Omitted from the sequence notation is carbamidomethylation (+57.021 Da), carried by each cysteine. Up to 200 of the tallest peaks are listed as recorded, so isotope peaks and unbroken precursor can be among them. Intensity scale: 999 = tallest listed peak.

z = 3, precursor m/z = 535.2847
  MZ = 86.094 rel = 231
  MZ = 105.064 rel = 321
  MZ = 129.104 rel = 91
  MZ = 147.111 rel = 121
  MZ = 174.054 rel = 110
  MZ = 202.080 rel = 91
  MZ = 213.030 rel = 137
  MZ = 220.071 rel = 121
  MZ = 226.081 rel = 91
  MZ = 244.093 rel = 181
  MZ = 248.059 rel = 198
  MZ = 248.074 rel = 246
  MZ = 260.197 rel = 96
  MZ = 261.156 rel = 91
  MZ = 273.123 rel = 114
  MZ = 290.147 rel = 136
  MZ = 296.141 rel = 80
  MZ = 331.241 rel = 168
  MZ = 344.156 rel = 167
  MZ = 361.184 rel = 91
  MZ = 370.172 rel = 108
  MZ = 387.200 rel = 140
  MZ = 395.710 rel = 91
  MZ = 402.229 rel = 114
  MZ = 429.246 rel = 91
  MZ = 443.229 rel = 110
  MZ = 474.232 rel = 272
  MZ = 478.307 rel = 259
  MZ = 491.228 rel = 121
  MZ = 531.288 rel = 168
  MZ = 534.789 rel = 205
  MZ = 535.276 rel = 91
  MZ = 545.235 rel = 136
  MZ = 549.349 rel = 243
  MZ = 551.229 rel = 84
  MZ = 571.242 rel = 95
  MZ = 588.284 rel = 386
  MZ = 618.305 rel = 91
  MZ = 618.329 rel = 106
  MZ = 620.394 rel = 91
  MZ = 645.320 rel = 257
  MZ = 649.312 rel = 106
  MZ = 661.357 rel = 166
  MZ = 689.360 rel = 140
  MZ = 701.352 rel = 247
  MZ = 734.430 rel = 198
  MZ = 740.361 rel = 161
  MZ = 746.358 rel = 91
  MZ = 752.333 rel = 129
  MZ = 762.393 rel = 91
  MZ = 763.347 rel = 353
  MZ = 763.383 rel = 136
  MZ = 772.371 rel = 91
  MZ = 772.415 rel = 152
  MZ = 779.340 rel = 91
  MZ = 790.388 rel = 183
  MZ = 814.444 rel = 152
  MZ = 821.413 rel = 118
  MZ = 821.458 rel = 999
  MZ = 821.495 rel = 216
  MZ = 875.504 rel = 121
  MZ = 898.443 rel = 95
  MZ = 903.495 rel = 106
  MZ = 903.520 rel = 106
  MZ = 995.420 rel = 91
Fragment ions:
290.147  y2 +DR
387.200  y3 +P
474.232  y4 +S
588.284  y5 +N
701.352  y6 +L
814.444  y7 +L
531.288  b5
618.329  b6 +S
689.360  b7 +A
395.710  b8^2 +T
903.495  b9 +L
273.123  y2-NH3
370.172  y3-NH3
571.242  y5-NH3
86.094  immonium L/I
Rank 1: RLSSSSATLLNSPDR, almost certain, 99%
Mods: none
Theoretical neutral mass: 1602.8325 Da
Precursor mass error: -0.2 ppm
Organism: Homo sapiens
Precursor neutral mass: 1602.832 Da

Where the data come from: Biological source: Homo sapiens. Sample details: material: induced pluripotent stem cells; strain: 32R1-P32. Digest: trypsin. Which instrument? TripleTOF 5600.